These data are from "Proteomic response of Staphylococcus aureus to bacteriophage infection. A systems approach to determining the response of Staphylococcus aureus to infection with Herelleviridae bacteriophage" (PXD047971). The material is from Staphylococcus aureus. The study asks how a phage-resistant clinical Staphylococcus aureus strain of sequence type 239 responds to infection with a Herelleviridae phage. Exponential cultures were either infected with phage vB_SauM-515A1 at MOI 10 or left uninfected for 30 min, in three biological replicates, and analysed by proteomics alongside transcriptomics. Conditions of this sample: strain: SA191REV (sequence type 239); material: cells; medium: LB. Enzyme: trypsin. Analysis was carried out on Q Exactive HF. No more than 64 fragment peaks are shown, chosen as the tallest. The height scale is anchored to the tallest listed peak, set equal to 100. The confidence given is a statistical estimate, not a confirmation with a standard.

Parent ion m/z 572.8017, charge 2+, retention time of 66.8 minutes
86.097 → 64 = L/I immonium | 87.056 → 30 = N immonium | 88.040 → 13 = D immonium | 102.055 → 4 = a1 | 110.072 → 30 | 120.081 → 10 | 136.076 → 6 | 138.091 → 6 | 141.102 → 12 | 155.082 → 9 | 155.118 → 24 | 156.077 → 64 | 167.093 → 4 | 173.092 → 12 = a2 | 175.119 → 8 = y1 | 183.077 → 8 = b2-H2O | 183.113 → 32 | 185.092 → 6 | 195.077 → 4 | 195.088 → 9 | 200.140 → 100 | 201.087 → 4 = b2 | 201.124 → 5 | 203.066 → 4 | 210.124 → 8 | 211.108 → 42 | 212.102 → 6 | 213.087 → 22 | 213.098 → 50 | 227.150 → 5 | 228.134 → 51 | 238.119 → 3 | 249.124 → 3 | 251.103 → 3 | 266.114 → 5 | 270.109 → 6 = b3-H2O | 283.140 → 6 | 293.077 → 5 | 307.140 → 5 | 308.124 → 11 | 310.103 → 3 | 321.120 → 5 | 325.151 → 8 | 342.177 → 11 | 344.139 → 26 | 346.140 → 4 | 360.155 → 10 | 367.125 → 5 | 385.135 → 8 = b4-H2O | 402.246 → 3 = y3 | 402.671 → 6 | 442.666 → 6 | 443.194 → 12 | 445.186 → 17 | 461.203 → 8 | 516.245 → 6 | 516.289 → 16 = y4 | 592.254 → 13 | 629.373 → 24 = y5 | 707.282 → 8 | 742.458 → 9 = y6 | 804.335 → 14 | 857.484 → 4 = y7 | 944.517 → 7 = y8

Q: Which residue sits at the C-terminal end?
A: R = arginine.

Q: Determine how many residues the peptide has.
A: The peptide is 10 residues long.

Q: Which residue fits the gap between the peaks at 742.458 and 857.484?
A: Gap: 115.026 | Match: aspartate (D) | Residue mass: 115.027

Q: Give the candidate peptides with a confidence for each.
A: EASDIINNLR, probability 99%

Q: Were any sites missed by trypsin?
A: Zero missed sites.

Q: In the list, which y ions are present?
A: y1, y3, y4, y5, y6, y7 and y8.

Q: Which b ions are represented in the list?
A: b2.